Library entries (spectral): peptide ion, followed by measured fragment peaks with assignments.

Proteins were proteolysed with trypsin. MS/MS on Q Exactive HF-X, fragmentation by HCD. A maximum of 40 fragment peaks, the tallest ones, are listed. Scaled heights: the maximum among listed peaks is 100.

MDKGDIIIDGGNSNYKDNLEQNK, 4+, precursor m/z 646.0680
104.054 (int. 8) = imm(M)
129.104 (int. 26) = y1-H2O
147.115 (int. 11) = y1
201.125 (int. 9) = int. DI-CO
218.152 (int. 12)
226.120 (int. 7)
229.121 (int. 17) = int. DI
244.131 (int. 8) = y2-NH3
261.159 (int. 20) = y2
316.660 (int. 8)
317.222 (int. 11)
330.132 (int. 10)
330.170 (int. 8)
371.204 (int. 8)
372.193 (int. 10) = y3-NH3
373.203 (int. 18) = y6++
389.219 (int. 12) = y3
414.241 (int. 8) = int. KGDI
429.204 (int. 9)
446.265 (int. 10)
500.244 (int. 12)
518.262 (int. 13) = y4
527.326 (int. 11)
547.223 (int. 16) = b5
632.315 (int. 10) = a6
660.309 (int. 94) = b6
676.835 (int. 10) = y11++
745.397 (int. 20) = y6
762.371 (int. 13) = y13++
773.394 (int. 86) = b7
782.362 (int. 10) = y14-NH3++
790.878 (int. 55) = y14++
839.387 (int. 12) = y15-H2O++
839.882 (int. 21) = y15-NH3++
848.392 (int. 100) = y15++
860.423 (int. 13) = y7
895.931 (int. 8) = y16-H2O++
896.424 (int. 10) = y16-NH3++
904.934 (int. 39) = y16++
988.520 (int. 9) = y8
Estimated probability: 0.99